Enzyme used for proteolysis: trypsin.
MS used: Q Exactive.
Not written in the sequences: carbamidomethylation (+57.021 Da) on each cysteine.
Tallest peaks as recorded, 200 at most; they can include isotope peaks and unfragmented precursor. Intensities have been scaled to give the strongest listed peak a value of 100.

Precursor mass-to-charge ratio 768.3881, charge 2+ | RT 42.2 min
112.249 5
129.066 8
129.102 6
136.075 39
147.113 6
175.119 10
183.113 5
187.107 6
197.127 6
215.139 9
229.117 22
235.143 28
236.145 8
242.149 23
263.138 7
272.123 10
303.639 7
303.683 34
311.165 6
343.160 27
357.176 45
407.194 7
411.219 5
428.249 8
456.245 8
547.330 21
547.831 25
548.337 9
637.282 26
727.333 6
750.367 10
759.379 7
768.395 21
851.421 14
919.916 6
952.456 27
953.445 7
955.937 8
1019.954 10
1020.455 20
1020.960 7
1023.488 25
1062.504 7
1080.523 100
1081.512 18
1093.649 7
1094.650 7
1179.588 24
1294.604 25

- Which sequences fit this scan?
  GALDVGATTITEEMK, near certain

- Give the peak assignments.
  b2 129.066, y1-H2O 129.102, y1 147.113, internal TI-H2O 197.127, internal TI 215.139, internal LD 229.117, b3 242.149, internal DVG 272.123, internal DVGA 343.160, b4 357.176, y3 407.194, a5 428.249, b5 456.245, y5 637.282, y6 750.367, precursor-H2O++ 759.379, y7 851.421, y8 952.456, y9 1023.488, y10-H2O 1062.504, y10 1080.523, y11 1179.588, y12 1294.604

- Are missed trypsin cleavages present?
  It has none.

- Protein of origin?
  Malic enzyme (maeB_1, A0AAE8T5B2, Burkholderia cepacia), residues 328 to 342; it is shared, with other genes numbering 15.